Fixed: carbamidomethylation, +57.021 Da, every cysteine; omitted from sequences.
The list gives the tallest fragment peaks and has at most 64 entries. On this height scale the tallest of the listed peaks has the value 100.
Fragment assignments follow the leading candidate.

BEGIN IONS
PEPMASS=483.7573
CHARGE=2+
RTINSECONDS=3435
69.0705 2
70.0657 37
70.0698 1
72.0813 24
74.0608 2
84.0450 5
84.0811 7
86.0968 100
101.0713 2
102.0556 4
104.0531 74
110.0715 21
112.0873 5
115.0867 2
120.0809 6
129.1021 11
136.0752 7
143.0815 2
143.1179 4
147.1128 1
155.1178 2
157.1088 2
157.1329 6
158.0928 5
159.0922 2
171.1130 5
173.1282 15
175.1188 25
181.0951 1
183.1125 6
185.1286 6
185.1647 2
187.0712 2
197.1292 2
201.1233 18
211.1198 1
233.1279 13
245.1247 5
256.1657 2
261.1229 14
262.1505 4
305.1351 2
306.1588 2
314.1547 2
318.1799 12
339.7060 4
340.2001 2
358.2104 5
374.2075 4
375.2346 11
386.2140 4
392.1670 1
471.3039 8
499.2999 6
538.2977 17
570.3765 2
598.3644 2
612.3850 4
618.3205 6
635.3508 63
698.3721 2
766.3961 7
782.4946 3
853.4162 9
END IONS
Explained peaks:
175.1188,y(1)
262.1505,y(2)
375.2346,y(3)
538.2977,y(4)
635.3508,y(5)
318.1799,y(5) 2+
766.3961,y(6)
853.4162,y(7)
201.1233,b(2)
157.1088,y(1)-H2O
158.0928,y(1)-NH3
245.1247,y(2)-NH3
358.2104,y(3)-NH3
618.3205,y(5)-NH3
183.1125,b(2)-H2O
314.1547,b(3)-H2O
173.1282,a(2)
233.1279,int(PY-CO)
261.1229,int(PY)
374.2075,int(PYL)
70.0657,imm P
86.0968,imm L/I
104.0531,imm M
112.0873,imm R-NH3
136.0752,imm Y
Leading candidate: LSMPYLSR 99%
Chemical formula: C43H71N11O12S; Share of listed intensity explained: 74%; Cleavages seen: 7 of 7; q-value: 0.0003; Observed mass: 965.500 Da

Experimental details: Sample: Hyphomicrobium sp. MC8b. Sample conditions: strain: MC8b; material: cells; medium: mineral minimal medium; time: exponential phase; genome: PRJEB40967. The digest was prepared with trypsin. The data come from Q Exactive HF.